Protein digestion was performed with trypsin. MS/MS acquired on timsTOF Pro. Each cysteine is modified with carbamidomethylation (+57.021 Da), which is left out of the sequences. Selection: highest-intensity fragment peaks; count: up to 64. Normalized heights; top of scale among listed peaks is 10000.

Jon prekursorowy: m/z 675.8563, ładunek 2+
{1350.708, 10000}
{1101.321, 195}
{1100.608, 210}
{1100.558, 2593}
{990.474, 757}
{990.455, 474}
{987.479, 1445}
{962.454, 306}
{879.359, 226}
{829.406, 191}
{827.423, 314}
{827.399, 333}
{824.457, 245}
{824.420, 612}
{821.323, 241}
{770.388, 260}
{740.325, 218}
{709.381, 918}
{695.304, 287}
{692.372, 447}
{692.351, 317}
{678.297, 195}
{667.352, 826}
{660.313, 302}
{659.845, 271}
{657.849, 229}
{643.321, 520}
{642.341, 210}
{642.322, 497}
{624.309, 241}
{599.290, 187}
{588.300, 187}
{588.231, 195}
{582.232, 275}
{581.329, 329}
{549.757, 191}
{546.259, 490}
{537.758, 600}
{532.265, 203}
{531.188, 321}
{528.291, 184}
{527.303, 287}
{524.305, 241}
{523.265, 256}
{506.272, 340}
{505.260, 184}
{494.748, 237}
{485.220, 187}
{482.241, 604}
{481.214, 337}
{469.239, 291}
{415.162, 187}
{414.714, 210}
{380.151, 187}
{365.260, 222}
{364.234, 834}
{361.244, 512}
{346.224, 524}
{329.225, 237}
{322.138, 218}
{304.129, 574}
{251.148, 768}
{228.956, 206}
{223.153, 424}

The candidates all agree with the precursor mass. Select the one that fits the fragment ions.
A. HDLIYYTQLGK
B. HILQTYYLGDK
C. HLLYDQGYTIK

Answer C: HLLYDQGYTIK. A count of matched b and y ions gives 2 for A, 4 for B and 15 for C.

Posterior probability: 0.99
Ion assignments: y3 = 361.244, y4 = 524.305, y5 = 581.329, y6 = 709.381, y7 = 824.420, y8 = 987.479, y9 = 1100.558, b2 = 251.148, b3 = 364.234, b4 = 527.303, b5 = 642.322, b6 = 770.388, b7 = 827.399, b8 = 990.474, b9(2+) = 546.259, y6-NH3 = 692.351, b3-H2O = 346.224, b5-H2O = 624.309, a2 = 223.153, p-NH3(2+) = 667.352, p = 1350.708, int GYT-H2O = 304.129, int GYT = 322.138